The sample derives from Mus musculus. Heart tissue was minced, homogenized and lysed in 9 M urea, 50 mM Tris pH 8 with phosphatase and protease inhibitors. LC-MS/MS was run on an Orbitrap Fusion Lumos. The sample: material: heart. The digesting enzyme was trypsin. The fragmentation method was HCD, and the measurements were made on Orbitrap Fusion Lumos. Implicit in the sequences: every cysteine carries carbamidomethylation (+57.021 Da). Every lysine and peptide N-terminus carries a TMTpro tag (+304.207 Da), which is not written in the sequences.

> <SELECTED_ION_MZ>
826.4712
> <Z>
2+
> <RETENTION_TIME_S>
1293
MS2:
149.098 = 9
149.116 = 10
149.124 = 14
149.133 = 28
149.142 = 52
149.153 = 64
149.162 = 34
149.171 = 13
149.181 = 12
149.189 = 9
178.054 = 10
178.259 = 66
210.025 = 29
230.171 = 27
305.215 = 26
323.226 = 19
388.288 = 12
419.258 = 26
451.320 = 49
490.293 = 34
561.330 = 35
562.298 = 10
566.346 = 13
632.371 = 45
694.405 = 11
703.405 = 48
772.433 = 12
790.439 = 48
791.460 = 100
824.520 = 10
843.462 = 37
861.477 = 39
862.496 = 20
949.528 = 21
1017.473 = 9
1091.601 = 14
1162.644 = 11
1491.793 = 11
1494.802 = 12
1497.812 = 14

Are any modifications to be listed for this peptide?
The answer is no.

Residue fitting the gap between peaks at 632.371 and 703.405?
The step is 71.034; alanine (A) has residue mass 71.037 and matches it.

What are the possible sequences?
NAAAASAPGADK, 99%

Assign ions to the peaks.
305.215 (intact tag), 419.258 (b1), 451.320 (y1), 490.293 (b2), 561.330 (b3), 566.346 (y2), 632.371 (b4), 694.405 (y4), 703.405 (b5), 772.433 (b6-H2O), 790.439 (b6), 791.460 (y5), 843.462 (b7-H2O), 861.477 (b7), 862.496 (y6), 949.528 (y7), 1091.601 (y9), 1162.644 (y10)

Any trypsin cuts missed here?
Missed sites: 0.

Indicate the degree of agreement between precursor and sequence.
Theory gives m/z 826.4666; the error is then +5.6 ppm.

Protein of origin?
Large ribosomal subunit protein mL53 (Mrpl53, Q9D1H8), residues 98 to 109.